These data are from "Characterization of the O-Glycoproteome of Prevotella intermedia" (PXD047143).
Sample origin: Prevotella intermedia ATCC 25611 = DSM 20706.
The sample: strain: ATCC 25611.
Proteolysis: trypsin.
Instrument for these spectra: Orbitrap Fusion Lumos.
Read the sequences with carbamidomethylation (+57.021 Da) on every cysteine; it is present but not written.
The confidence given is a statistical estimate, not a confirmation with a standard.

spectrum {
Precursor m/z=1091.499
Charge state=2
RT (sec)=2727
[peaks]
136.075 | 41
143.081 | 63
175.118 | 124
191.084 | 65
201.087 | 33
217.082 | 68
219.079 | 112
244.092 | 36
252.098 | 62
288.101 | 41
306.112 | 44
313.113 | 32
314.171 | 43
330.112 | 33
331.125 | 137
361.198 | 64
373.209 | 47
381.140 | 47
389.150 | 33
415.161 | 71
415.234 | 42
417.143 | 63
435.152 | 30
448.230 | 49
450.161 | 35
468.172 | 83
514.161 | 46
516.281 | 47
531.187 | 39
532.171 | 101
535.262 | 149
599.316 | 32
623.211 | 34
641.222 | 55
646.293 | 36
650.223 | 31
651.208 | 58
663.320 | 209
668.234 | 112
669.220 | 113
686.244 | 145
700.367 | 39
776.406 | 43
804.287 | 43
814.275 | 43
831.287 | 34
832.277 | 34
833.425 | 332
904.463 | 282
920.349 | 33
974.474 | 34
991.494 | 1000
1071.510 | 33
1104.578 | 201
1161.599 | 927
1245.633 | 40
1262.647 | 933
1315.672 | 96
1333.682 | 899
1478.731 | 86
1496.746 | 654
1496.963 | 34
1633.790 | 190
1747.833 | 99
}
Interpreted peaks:
136.075 → imm Y
175.118 → y1
191.084 → a2
217.082 → SE internal
219.079 → b2
244.092 → EN internal
288.101 → b3-H2O
306.112 → b3
313.113 → SEN-H2O internal
331.125 → SEN internal
361.198 → y2
417.143 → b4-H2O
435.152 → b4
448.230 → y3
531.187 → b5-H2O
532.171 → b5-NH3
535.262 → y4
646.293 → y5-NH3
663.320 → y5
776.406 → y6
833.425 → y7
904.463 → y8
920.349 → b8
974.474 → y9-NH3
991.494 → y9
1104.578 → y10
1161.599 → y11
1262.647 → y12
1315.672 → y13-H2O
1333.682 → y13
1478.731 → y14-H2O
1496.746 → y14
Candidates, best first: {"SMSENHYATGLSAGIQSSWR": 0.75, "other": 0.25}